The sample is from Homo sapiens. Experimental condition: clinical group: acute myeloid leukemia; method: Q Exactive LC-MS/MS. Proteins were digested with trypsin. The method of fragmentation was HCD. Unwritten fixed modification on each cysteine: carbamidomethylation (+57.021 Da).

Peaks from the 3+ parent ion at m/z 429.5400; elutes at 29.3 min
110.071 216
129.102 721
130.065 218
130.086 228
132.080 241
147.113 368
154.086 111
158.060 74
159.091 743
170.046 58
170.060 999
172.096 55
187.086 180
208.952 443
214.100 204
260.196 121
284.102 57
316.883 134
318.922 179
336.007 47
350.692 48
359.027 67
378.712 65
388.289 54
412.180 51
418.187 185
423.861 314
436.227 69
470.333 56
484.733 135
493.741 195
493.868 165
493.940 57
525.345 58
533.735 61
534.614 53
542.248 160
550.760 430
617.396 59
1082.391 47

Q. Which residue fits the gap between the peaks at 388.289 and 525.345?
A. The gap comes to 137.056. The residue that fits is histidine (H), residue mass 137.059.

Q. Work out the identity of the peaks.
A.
147.11 → y(1) +K
260.20 → y(2) +L
388.29 → y(3) +K
525.35 → y(4) +H
378.71 → y(6) 2+ +AC
436.23 → y(7) 2+ +D
493.74 → y(8) 2+ +D
550.76 → y(9) 2+ +N
129.10 → y(1)-H2O
130.09 → y(1)-NH3
484.73 → y(8)-H2O 2+
542.25 → y(9)-NH3 2+
284.10 → b(2)-NH3
423.86 → precursor-NH3 3+
110.07 → imm. H
159.09 → imm. W

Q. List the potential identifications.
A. WNDDACHKLK
Chance of being right: 0.90
Also possible: -

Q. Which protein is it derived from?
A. L-selectin (SELL, P14151), residues 142 to 151.

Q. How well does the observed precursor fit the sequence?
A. The calculated m/z comes out at 429.5364, for an error of +8.4 ppm.

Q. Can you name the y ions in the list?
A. y1, y2, y3, y4, y6, y7, y8 and y9.